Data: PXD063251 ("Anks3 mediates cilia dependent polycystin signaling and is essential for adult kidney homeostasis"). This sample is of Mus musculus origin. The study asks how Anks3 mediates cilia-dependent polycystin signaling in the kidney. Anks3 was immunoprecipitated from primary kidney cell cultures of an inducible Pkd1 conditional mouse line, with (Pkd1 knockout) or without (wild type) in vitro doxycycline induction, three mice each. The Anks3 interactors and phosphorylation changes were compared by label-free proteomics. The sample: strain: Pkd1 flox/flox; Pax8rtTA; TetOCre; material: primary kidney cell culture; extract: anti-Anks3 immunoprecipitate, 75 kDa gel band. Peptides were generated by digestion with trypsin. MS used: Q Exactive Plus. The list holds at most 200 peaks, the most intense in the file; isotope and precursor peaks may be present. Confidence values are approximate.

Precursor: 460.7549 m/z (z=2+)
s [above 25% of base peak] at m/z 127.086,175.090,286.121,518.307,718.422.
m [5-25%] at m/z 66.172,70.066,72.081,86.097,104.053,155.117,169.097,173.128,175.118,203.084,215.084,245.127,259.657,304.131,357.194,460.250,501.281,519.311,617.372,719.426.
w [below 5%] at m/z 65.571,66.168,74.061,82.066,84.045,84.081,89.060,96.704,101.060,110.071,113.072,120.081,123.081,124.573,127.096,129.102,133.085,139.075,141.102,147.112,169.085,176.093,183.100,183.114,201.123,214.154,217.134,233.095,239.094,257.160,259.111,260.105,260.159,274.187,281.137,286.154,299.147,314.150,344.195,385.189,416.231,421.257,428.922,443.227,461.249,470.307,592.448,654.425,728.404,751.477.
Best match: AMTVPFVR
Est. probability: 99%
Elemental formula: C42H69N11O10S
Calculated monoisotopic mass: 919.4950 Da
Bonds covered: 6 of 7
Organism: Mus musculus
Observed mass: 919.495 Da
Fragment annotation: 518.307 = y4, 718.422 = y6, 175.090 = a2, 286.121 = b3-H2O, 203.084 = b2, 70.066 = imm. P, 259.657 = y4²⁺, 175.118 = y1, 304.131 = b3, 617.372 = y5, 501.281 = y4-NH3, 173.128 = internal TV-CO, 519.311 = y4 iso1, 72.081 = imm. V, 719.426 = y6 iso1, 104.053 = imm. M, 245.127 = internal PF, 215.084 = internal MT-H2O, 120.081 = imm. F, 385.189 = b4-H2O, 344.195 = internal VPF, 217.134 = internal PF-CO, 201.123 = internal TV, 74.061 = imm. T, 421.257 = y3, 257.160 = y2-NH3, 274.187 = y2, 183.114 = internal TV-H2O, 416.231 = y7-H2O²⁺, 176.093 = a2 iso1, 233.095 = internal MT, 260.159 = y4²⁺ iso1